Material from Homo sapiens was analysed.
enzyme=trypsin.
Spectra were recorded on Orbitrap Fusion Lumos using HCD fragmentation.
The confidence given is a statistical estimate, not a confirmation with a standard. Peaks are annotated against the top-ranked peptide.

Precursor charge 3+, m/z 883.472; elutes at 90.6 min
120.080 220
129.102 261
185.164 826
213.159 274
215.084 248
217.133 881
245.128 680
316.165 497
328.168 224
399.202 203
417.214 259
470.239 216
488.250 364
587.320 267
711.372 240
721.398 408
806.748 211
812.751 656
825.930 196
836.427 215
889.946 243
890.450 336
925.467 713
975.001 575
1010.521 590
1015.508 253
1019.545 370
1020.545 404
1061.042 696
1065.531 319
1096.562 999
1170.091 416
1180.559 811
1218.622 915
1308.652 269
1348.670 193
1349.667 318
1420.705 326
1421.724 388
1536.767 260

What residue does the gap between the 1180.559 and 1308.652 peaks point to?
The match is lysine (K): gap 128.093, residue mass 128.095.

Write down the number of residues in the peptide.
24 residues.

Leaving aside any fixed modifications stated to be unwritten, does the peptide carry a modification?
No reportable modification.

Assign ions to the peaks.
721.398  y6
836.427  y7 +D
1065.531  y9 +TQ
1180.559  y10 +D
1308.652  y11 +K
1421.724  y12 +L
711.372  y12²⁺
1536.767  y13 +D
889.946  y15²⁺ +EL
925.467  y16²⁺ +A
975.001  y17²⁺ +V
1010.521  y18²⁺ +A
1061.042  y19²⁺ +T
1096.562  y20²⁺ +A
1170.091  y21²⁺ +F
1218.622  y22²⁺ +P
812.751  y22³⁺
213.159  b2 +LV
185.164  a2
217.133  int(PF-CO)
245.128  int(PF)
316.165  int(PFA)
417.214  int(PFAT)
488.250  int(PFATA)
587.320  int(PFATAV)
120.080  immonium F
890.450  y15²⁺ iso1

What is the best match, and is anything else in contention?
LVPFATAVAELDLKDTQDANTIFR, very high, 99%